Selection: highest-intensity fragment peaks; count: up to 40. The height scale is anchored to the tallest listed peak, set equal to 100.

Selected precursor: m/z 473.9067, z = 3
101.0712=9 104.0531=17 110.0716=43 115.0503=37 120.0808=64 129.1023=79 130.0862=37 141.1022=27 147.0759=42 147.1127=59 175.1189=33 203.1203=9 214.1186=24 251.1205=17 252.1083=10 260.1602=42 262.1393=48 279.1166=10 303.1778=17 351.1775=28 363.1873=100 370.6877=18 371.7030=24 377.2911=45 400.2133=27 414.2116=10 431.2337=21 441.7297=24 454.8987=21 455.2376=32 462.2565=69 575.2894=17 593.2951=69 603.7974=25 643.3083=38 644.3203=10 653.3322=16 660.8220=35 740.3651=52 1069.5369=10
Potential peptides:
- VNHSK(+114.04)FMVTDK, probability 99%
PTMs: a diglycine remnant of ubiquitin on K5
Precursor mass error: +0.4 ppm
Backbone bonds with an ion: 9 of 10
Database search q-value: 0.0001
Source protein: 5'-3' exonuclease PLD4 (Pld4, Q8BG07)
Residues: 424-434
Protein's organism: Mus musculus
Precursor neutral mass: 1418.698 Da
Residues the ladder does not order: S4-K5
Peak annotations:
101.0712=9(unknown) 104.0531=17(imm. M) 110.0716=43(imm. H) 115.0503=37(unknown) 120.0808=64(imm. F) 129.1023=79(y1-H2O+) 130.0862=37(y1-NH3+) 141.1022=27(unknown) 147.0759=42(unknown) 147.1127=59(y1+) 175.1189=33(unknown) 203.1203=9(unknown) 214.1186=24(b2+) 251.1205=17(int FM-CO) 252.1083=10(int NH) 260.1602=42(unknown) 262.1393=48(y2+) 279.1166=10(int FM) 303.1778=17(unknown) 351.1775=28(b3+) 363.1873=100(y3+) 370.6877=18(y6++) 371.7030=24(unknown) 377.2911=45(unknown) 400.2133=27(unknown) 414.2116=10(b6++) 431.2337=21(unknown) 441.7297=24(unknown) 454.8987=21(unknown) 455.2376=32(unknown) 462.2565=69(y4+) 575.2894=17(y5-H2O+) 593.2951=69(y5+) 603.7974=25(y9++) 643.3083=38(unknown) 644.3203=10(unknown) 653.3322=16(unknown) 660.8220=35(y10++) 740.3651=52(y6+) 1069.5369=10(y8+)

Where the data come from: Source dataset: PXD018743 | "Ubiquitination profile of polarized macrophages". Source organism: Mus musculus. Sample conditions: material: macrophages; treatment: vehicle (PBS); extract: K-ε-GG ubiquitin remnant peptide enrichment. Cleaved with trypsin. Mass spectrometer: Q Exactive. Fragmentation method: HCD.